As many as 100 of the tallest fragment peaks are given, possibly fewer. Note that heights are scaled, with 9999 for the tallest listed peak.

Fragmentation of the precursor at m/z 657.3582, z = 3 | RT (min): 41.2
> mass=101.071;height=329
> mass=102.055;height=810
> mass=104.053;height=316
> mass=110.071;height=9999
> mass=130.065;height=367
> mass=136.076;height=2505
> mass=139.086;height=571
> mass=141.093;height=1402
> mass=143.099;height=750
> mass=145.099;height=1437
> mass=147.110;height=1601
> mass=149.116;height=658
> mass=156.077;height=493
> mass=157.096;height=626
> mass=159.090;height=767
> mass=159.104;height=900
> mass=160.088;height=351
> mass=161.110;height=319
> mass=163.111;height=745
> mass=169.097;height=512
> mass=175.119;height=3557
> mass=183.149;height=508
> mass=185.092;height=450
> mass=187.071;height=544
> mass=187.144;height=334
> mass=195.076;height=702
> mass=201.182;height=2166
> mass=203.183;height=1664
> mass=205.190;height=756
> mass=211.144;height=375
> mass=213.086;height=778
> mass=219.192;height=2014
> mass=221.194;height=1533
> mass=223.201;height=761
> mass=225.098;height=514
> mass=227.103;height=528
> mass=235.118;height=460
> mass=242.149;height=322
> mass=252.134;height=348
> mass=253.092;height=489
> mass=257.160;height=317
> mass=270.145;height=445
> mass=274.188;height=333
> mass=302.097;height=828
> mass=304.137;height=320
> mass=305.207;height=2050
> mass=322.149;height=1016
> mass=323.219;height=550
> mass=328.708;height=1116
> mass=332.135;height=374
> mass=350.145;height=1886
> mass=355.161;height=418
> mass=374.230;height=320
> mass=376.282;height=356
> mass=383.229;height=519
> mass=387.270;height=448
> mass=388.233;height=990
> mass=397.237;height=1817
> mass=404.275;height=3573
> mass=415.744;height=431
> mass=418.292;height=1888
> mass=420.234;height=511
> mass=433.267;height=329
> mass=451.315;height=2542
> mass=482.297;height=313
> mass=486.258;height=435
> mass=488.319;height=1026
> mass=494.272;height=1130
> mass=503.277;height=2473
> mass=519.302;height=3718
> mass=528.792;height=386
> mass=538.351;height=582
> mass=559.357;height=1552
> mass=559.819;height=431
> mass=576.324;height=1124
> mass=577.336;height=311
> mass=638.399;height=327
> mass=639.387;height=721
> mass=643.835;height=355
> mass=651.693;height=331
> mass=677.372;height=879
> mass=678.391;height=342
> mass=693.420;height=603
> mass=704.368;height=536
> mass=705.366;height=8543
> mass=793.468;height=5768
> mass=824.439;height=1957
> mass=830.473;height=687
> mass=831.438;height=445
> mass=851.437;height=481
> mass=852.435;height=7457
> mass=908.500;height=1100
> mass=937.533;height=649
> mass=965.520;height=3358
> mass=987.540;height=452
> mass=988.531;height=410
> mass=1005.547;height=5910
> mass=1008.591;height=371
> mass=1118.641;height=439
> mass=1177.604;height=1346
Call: (+304.21)-VDGEFLPDHPATLVR
Probability: 99%
Modifications: an iTRAQ 8-plex tag on the N-terminus
Chemical formula: C82[13C]7H140N23[15N]O26
Calculated monoisotopic mass: 1969.0576 Da
Matched intensity: 64%
Cleavages seen: 13 of 14
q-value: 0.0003
Fragment annotation:
102.055: immonium E
110.071: immonium H
169.097: internal PA
175.119: y1
183.149: internal LP-CO
185.092: internal PD-CO
187.071: internal GE
211.144: internal LP
213.086: internal PD
225.098: internal DH-CO
235.118: internal HP
252.134: internal PAT-H2O
253.092: internal DH
257.160: y2-NH3
270.145: internal PAT
274.188: y2
302.097: internal DGE
328.708: y6^2
350.145: internal PDH
376.282: a1
383.229: internal PATL
387.270: y3
388.233: y7-H2O^2
397.237: y7^2
482.297: internal PATLV
488.319: y4
494.272: y9-H2O^2
503.277: y9^2
519.302: b2
559.357: y5
559.819: y10^2
576.324: b3
638.399: y6-H2O
639.387: y6-NH3
677.372: a4
705.366: b4
793.468: y7
824.439: a5
852.435: b5
908.500: y8
937.533: a6
965.520: b6
987.540: y9-H2O
988.531: y9-NH3
1005.547: y9
1118.641: y10
1177.604: b8

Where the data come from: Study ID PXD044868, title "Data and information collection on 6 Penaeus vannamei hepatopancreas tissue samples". Sample origin: Penaeus vannamei. The sample: material: hepatopancreas; treatment: white spot syndrome virus infection; time: 12 h post infection. The digest was prepared with trypsin. Mass spectrometer: Q Exactive HF.